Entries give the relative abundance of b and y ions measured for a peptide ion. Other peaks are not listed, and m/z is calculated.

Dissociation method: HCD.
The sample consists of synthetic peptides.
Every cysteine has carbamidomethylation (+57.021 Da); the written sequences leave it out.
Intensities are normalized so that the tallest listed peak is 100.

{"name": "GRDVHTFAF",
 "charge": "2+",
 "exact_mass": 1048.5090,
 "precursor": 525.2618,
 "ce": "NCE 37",
 "x": [166.0863,214.1299,237.1234,283.1457,311.6528,329.1568,333.6695,407.2037,428.2252,442.7223,565.2841,622.2984,666.3318,813.4002],
 "abundance": [34,3,16,88,42,30,100,17,24,15,52,24,13,6],
 "label": ["y1","b2","y2","b5^2","y5^2","b3","b6^2","b7^2","b4","b8^2","b5","y5","b6","b7"]}

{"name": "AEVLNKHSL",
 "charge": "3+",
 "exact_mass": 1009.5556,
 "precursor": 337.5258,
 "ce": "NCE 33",
 "x": [110.0706,132.1019,201.0870,219.1339,299.6690,356.1928,405.7452,484.2878,598.3307,711.4148],
 "abundance": [61,24,33,25,8,100,7,23,49,31],
 "label": ["imm H","y1","b2","y2","y5^2","y3","y7^2","y4","y5","y6"]}

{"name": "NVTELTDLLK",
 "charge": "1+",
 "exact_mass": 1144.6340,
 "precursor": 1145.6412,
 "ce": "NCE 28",
 "x": [373.2809,444.2089,488.3079,557.2930,589.3555,658.3406,702.4396,773.3676,886.4517,932.5299,999.5357],
 "abundance": [29,35,36,50,57,24,39,100,74,40,34],
 "label": ["y3","b4","y4","b5","y5","b6","y6","b7","b8","y8","b9"]}

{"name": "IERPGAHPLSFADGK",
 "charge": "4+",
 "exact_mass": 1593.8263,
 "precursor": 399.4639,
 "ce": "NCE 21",
 "x": [147.1128,195.6028,204.1343,243.1339,269.1370,319.1612,324.5189,353.5296,381.2063,390.1983,399.2350,417.7214,429.7327,451.5739,464.5737,486.2747,494.5880,529.7907,537.2667,598.8066,603.3250,624.2988,638.8435,737.3828,761.4053,834.4356],
 "abundance": [2,2,27,1,1,9,2,4,16,11,2,21,5,9,2,6,100,21,4,2,11,19,8,2,3,2],
 "label": ["y1","y4^2","y2","b2","y5^2","y3","b9^3","b10^3","b7^2","y4","b3","y8^2","b8^2","y13^3","b13^3","b9^2","y14^3","b10^2","y5","y12^2","b11^2","y6","b12^2","y7","b7","y8"]}

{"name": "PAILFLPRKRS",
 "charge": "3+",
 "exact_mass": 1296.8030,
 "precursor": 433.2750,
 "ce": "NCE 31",
 "x": [169.0972,282.1812,322.2036,378.7456,452.2798,508.8218,565.3638,600.8824,643.3998],
 "abundance": [24,5,1,2,13,38,70,100,2],
 "label": ["b2","b3","y5^2","y6^2","y7^2","y8^2","y9^2","y10^2","y5"]}

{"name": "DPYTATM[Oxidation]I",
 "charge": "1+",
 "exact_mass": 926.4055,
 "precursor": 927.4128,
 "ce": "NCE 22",
 "x": [279.1373,376.1503,380.1850,451.2221,477.1980,548.2351,552.2698,649.2828,715.3331,796.3182,812.3859],
 "abundance": [25,11,49,32,47,48,70,100,20,79,7],
 "label": ["y2","b3","y3","y4","b4","b5","y5","b6","y6","b7","y7"]}

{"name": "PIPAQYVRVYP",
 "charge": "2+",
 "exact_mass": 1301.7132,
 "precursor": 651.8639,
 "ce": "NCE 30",
 "x": [116.0706,211.1441,279.1339,534.3035,546.7955,594.3322,603.3375,633.3719,796.4352,924.4938,995.5309,1092.5836],
 "abundance": [23,33,7,5,72,3,4,7,16,20,15,100],
 "label": ["y1","b2","y2","y4","y9^2","b10^2","y10^2","y5","y6","y7","y8","y9"]}